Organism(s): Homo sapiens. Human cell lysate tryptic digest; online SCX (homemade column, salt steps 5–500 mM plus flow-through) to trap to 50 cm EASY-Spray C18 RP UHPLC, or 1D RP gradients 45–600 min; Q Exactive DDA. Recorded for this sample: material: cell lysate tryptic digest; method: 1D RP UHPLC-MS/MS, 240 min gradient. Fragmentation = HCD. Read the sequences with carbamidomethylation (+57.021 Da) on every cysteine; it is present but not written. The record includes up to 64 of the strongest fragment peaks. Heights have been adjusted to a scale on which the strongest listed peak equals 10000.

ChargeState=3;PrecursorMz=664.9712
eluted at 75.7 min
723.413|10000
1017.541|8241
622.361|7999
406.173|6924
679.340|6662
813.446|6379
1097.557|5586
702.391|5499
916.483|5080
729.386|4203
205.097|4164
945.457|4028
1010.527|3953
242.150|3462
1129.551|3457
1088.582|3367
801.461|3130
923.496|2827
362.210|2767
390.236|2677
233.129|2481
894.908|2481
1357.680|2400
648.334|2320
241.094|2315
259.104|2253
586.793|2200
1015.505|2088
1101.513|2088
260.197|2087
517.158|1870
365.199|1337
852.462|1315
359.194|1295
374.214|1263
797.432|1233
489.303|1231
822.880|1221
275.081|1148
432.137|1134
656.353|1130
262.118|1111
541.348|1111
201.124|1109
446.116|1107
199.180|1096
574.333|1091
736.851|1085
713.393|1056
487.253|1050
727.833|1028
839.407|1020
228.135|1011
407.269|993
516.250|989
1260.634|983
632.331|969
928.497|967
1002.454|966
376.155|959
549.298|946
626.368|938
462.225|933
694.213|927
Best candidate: GFGSGDDPYSSAEPHVSGVK
Estimated probability: 0.99
Share of listed intensity explained: 36%
Cleavages seen: 15 of 19
Protein's organism: Homo sapiens
Stretches of unproven order: G1-F2, S17-K20
What each peak is:
723.413|10000 y7
1017.541|8241 none
622.361|7999 none
406.173|6924 b5
679.340|6662 y13^2
813.446|6379 none
1097.557|5586 y11
702.391|5499 none
916.483|5080 none
729.386|4203 none
205.097|4164 b2
945.457|4028 none
1010.527|3953 y10
242.150|3462 none
1129.551|3457 none
1088.582|3367 none
801.461|3130 none
923.496|2827 y9
362.210|2767 y7^2
390.236|2677 y4
233.129|2481 none
894.908|2481 y18^2
1357.680|2400 y13
648.334|2320 none
241.094|2315 none
259.104|2253 none
586.793|2200 none
1015.505|2088 none
1101.513|2088 none
260.197|2087 none
517.158|1870 none
365.199|1337 none
852.462|1315 y8
359.194|1295 none
374.214|1263 none
797.432|1233 none
489.303|1231 y5
822.880|1221 y16^2
275.081|1148 none
432.137|1134 none
656.353|1130 none
262.118|1111 b3
541.348|1111 none
201.124|1109 none
446.116|1107 none
199.180|1096 none
574.333|1091 none
736.851|1085 y14^2
713.393|1056 none
487.253|1050 none
727.833|1028 none
839.407|1020 none
228.135|1011 none
407.269|993 none
516.250|989 none
1260.634|983 y12
632.331|969 none
928.497|967 none
1002.454|966 none
376.155|959 none
549.298|946 none
626.368|938 y6
462.225|933 none
694.213|927 none
Another precursor seems to contribute: AGLATDVQTVAQR, 2+, precursor 665.37. Ions: b3 242.150, y3 374.214, y5 574.333, y6 702.391, y7 801.461, y8 916.483